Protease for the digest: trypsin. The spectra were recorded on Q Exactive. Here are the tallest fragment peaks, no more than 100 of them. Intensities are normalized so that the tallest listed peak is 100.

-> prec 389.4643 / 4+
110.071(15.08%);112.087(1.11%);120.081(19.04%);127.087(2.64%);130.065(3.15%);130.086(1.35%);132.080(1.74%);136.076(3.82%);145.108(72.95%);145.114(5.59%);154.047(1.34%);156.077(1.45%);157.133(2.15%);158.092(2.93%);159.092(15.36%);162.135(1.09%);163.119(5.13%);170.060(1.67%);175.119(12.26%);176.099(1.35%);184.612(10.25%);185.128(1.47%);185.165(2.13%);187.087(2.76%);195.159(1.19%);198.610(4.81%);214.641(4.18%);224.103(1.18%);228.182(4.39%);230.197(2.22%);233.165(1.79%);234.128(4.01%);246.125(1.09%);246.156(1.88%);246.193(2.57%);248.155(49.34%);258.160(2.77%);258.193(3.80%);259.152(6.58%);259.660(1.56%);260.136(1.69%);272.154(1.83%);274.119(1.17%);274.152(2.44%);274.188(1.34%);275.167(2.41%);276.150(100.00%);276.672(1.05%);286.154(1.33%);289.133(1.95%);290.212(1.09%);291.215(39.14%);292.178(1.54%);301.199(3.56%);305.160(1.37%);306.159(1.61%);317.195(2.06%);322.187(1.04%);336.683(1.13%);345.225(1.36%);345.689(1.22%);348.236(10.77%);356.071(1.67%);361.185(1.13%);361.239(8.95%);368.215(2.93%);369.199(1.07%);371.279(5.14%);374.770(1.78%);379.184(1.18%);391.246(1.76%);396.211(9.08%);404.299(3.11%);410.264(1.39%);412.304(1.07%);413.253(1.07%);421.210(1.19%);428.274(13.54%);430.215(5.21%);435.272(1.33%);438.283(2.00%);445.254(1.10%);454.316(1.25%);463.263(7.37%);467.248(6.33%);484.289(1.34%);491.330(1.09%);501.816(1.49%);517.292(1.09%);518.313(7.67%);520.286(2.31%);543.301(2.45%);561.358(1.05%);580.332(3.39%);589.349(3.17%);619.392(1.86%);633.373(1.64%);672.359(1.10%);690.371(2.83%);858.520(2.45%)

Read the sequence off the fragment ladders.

The precursor sits at m/z 389.4643 with charge 4+, so the neutral mass is 1553.828 Da.

y ladder as read from the C-terminus, with water plus a proton (19.018) as the base:
y1 291.215: +272.197 = K(+144.10)
y2 428.274: +137.059 = H
y3 543.301: +115.027 = D
y4 690.371: +147.070 = F
From the last y ion up to MH+: 864.46 = residues left unassigned

With a proton (1.007) as the starting point, the b ladder from the N-terminus reads:
b1 259.152: +258.145 = N with the terminal +144.10
b2 396.211: +137.059 = H
b3 467.248: +71.037 = A
b4 580.332: +113.084 = L/I

The complement of y 690.371 lies 285.14 from b 580.332: maybe E + R, or V + W; order not shown

That gives [iTRAQ4plex]-NHAL<gap 285.14>FDHK[iTRAQ4plex]; these steps do not settle the rest. Mass does not tell L from I, so L stands for either.

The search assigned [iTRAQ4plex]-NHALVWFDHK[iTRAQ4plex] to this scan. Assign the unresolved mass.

VW weighs 285.148, for the gap of 285.14.
Its calculated mass is 1553.835 Da, and the precursor gives 1553.828.

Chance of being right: 99%
Assignments:
110.071: Imm-H
120.081: Imm-F
145.108: whole tag
159.092: Imm-W
198.610: b2++
214.641: y2++
234.128: b3++
259.152: b1+
272.154: y3++
274.188: y1-NH3+
291.215: y1+
322.187: internal-HAL
336.683: y4-H2O++
345.689: y4++
368.215: a2+
379.184: b2-NH3+
396.211: b2+
410.264: y2-H2O+
428.274: y2+
430.215: y5-NH3++
467.248: b3+
543.301: y3+
580.332: b4+
672.359: y4-H2O+
690.371: y4+